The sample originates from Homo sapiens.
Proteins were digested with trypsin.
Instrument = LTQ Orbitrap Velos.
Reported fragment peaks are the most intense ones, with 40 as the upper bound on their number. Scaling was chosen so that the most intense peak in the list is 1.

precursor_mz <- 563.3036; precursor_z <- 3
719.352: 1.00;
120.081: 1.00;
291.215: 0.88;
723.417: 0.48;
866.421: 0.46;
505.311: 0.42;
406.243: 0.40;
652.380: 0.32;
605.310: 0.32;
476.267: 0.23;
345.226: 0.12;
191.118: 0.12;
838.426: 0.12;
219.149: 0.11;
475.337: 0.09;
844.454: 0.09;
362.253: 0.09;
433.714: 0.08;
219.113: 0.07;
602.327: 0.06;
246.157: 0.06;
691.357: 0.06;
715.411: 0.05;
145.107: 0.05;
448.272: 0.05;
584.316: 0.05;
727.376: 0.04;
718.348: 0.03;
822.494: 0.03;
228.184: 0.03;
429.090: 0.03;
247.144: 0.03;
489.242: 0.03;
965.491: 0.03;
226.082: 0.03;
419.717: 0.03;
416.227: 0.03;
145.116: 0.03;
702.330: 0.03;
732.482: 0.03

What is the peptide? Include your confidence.
(+144.10)-TVMENFVAFVDK(+144.10)
Confidence in the match: near certain

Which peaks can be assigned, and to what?
120.081 F immonium; 191.118 int(AF-CO); 219.113 int(AF); 219.149 int(FV-CO); 246.157 b1; 247.144 int(FV); 291.215 y1; 345.226 b2; 406.243 y2; 448.272 a3; 476.267 b3; 505.311 y3; 605.310 b4; 652.380 y4; 691.357 a5; 702.330 b5-NH3; 719.352 b5; 723.417 y5; 838.426 a6; 844.454 p(2+); 866.421 b6; 965.491 b7